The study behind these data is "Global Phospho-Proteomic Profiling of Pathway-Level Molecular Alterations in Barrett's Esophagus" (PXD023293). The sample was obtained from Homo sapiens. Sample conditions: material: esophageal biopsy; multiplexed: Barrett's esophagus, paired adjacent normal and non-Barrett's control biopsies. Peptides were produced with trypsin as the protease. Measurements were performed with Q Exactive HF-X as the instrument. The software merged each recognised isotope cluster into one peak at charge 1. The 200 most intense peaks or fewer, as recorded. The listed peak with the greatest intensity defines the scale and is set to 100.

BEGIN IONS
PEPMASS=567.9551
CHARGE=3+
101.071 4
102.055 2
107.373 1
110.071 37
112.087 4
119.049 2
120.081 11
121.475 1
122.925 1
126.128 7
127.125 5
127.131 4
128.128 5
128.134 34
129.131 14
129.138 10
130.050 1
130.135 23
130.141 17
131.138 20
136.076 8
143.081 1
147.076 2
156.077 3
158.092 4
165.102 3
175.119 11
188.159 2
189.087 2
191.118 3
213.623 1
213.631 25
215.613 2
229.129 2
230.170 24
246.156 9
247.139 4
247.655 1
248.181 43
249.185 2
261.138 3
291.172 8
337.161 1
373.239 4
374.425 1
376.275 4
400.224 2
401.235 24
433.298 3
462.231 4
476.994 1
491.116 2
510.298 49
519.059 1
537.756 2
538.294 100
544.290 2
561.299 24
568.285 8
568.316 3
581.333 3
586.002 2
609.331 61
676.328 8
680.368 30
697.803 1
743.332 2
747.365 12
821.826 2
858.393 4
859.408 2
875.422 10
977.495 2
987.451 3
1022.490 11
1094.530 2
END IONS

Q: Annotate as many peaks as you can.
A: 538.294 b3, 609.331 b4, 510.298 a3, 110.071 imm. H, 128.134 reporter ion, 680.368 b5, 230.170 intact tag, 401.235 b2, 561.299 y5, 130.135 reporter ion, 131.138 reporter ion, 130.141 reporter ion, 129.131 reporter ion, 747.365 y7, 175.119 y1, 1022.490 y9, 120.081 imm. F, 875.422 y8, 129.138 reporter ion, 246.156 y2, 676.328 y6, 126.128 reporter ion, 127.125 reporter ion, 128.128 reporter ion, 462.231 y4, 373.239 a2, 158.092 y1-NH3, 112.087 imm. R-NH3, 101.071 imm. Q, 858.393 y8-NH3, 127.131 reporter ion, 581.333 a4, 261.138 b3-NH3++, 102.055 imm. E, 229.129 y2-NH3, 143.081 internal AA

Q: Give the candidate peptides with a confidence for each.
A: [TMT6plex]-GNHAAFQADVSEAR (99%)

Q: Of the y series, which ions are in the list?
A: y1, y2, y4, y5, y6, y7, y8 and y9.

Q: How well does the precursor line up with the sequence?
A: Error in ppm: +0.1 (calculated m/z 567.9551).